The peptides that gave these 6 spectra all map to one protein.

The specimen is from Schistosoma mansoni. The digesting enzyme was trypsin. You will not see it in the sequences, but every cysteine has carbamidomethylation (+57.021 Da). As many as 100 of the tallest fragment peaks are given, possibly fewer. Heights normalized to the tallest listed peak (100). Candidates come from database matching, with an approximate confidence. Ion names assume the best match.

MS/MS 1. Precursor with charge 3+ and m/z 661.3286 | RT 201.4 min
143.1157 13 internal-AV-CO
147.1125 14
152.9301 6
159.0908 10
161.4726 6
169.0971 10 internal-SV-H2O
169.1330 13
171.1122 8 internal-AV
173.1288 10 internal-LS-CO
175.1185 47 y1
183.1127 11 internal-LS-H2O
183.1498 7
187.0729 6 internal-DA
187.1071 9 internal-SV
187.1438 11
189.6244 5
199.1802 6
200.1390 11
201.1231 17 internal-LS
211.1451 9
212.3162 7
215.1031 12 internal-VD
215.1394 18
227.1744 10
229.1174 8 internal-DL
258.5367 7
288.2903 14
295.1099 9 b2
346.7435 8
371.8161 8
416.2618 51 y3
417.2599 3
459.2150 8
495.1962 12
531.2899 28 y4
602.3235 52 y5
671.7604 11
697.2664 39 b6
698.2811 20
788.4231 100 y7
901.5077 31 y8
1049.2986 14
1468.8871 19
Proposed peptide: M[Oxidation]FAEMAVDAVLSVADLQR (98%)

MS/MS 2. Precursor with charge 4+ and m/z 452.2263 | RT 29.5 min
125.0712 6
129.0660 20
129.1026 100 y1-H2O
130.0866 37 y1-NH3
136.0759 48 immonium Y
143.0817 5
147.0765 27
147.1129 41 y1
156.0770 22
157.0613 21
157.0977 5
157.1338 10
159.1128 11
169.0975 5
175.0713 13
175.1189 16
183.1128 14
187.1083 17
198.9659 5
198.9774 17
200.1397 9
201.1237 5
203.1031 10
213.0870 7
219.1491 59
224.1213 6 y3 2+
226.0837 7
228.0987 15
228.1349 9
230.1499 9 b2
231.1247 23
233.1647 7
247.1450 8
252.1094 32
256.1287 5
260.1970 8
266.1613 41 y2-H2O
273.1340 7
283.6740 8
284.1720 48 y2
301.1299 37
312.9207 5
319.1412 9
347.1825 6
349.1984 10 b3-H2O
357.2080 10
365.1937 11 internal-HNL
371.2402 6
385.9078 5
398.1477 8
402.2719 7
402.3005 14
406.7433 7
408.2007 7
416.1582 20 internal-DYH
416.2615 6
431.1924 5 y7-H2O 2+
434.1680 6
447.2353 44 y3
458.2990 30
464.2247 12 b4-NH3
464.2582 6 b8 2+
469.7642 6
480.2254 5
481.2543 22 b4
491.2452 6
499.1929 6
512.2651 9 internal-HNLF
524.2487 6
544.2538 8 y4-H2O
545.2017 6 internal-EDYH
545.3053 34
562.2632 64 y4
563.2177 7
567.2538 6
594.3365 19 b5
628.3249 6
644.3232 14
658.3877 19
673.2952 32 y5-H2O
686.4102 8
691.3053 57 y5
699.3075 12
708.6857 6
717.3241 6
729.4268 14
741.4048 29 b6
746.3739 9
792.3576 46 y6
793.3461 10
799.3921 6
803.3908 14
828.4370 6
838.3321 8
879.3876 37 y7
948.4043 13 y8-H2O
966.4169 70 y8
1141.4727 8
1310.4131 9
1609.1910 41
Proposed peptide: TKHNLFVSSTEDYHK (99%)

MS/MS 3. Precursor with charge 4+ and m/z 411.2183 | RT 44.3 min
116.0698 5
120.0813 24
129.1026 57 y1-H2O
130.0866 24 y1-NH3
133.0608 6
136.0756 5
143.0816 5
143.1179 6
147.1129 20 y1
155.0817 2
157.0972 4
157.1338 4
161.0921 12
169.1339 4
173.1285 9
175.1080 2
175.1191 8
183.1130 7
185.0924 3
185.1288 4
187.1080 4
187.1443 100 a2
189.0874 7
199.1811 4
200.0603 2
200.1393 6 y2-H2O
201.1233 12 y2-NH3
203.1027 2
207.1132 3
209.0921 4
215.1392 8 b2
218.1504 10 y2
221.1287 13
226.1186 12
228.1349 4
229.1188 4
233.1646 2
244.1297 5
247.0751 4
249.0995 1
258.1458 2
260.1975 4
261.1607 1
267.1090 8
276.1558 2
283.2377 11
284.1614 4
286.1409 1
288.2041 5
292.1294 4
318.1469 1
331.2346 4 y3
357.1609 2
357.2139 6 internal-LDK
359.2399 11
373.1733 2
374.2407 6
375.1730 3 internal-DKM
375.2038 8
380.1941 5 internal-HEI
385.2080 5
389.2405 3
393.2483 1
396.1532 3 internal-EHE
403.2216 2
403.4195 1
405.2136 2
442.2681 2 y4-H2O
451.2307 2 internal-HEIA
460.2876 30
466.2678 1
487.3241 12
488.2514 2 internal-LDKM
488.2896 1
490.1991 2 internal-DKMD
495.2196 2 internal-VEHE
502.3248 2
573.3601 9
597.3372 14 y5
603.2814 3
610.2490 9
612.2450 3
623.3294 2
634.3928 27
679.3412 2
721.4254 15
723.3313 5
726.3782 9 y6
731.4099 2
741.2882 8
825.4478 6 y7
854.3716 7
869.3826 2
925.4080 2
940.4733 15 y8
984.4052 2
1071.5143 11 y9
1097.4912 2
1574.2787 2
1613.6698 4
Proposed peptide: TILDKMDVEHEIAK (99%)
Likely also present: TTVTVGDVTAIR, 3+, precursor 411.57. Ions: y1 175.1191, b2 203.1027, y2 288.2041, y3 359.2399, b4 403.2216, y4 460.2876, y7 731.4099

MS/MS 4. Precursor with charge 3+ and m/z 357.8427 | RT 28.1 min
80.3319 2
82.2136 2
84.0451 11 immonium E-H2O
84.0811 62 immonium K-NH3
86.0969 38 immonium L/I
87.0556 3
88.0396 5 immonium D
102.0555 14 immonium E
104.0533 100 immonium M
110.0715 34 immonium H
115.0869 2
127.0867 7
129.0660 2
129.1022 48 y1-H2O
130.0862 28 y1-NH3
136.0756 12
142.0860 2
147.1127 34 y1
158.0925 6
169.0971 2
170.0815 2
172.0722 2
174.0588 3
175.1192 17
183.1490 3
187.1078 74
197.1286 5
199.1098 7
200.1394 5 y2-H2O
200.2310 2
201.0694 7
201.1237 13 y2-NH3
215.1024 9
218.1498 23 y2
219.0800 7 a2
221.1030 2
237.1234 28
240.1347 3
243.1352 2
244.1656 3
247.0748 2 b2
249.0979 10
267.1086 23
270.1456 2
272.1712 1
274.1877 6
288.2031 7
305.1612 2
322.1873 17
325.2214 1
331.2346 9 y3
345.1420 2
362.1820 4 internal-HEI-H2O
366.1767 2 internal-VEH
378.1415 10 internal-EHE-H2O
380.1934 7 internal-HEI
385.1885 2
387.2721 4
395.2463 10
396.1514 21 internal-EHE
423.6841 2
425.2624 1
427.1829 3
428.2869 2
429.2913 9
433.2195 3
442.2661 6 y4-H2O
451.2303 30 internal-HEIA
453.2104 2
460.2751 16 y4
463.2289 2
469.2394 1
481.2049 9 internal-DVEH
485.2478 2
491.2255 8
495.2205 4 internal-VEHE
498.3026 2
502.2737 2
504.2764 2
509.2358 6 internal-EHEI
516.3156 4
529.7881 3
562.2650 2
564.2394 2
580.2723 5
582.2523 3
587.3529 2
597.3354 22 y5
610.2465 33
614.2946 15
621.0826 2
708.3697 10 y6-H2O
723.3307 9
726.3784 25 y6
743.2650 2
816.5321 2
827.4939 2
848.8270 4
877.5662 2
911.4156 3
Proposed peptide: MDVEHEIAK (99%)

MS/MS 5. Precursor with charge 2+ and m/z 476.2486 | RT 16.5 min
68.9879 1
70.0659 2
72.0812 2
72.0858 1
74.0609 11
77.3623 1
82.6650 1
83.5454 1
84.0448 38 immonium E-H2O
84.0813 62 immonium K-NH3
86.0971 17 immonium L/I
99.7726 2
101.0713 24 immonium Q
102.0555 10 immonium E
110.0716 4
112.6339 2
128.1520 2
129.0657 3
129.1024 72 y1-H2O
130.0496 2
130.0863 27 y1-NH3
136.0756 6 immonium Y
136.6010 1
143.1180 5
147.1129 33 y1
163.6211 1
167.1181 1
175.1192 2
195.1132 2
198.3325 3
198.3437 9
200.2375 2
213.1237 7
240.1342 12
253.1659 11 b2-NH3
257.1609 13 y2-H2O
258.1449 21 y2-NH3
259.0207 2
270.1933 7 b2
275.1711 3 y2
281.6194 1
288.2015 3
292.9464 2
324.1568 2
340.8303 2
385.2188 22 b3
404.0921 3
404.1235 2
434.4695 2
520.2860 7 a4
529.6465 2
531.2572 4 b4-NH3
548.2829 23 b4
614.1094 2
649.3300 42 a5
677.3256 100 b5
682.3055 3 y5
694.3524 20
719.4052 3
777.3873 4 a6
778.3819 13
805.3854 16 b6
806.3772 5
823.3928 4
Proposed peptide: LRDYEQK (99%)

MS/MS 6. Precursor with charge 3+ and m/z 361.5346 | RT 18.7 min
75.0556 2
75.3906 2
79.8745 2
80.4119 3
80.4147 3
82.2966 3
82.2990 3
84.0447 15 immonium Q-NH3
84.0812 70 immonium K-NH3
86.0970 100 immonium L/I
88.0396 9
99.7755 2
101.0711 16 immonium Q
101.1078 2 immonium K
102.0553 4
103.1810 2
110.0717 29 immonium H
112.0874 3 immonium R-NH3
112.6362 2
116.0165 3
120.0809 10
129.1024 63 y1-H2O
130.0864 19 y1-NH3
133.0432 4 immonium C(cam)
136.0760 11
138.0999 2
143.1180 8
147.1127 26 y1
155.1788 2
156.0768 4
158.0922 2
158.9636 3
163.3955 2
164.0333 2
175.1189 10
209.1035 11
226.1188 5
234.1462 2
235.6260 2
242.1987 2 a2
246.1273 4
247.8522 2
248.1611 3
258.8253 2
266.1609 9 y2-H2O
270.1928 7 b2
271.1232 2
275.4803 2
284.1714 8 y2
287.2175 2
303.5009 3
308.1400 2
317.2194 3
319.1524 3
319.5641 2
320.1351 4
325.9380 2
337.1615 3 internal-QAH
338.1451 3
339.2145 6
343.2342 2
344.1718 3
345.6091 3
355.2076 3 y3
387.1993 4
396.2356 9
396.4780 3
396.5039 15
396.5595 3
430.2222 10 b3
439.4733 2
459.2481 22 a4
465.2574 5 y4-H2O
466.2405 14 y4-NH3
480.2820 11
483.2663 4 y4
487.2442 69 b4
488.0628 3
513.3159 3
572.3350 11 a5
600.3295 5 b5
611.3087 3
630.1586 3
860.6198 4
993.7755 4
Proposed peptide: RLCGIQAHK (99%)

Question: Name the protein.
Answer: T-complex protein 1 subunit epsilon (G4VF75).

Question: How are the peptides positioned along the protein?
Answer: RLCGIQAHK (32-40), TILDKMDVEHEIAK (81-94), MDVEHEIAK (86-94), MFAEMAVDAVLSVADLQR (189-206), TKHNLFVSSTEDYHK (267-281), LRDYEQK (282-288).

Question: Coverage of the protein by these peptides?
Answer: They account for 63 of the protein's 545 residues (12%).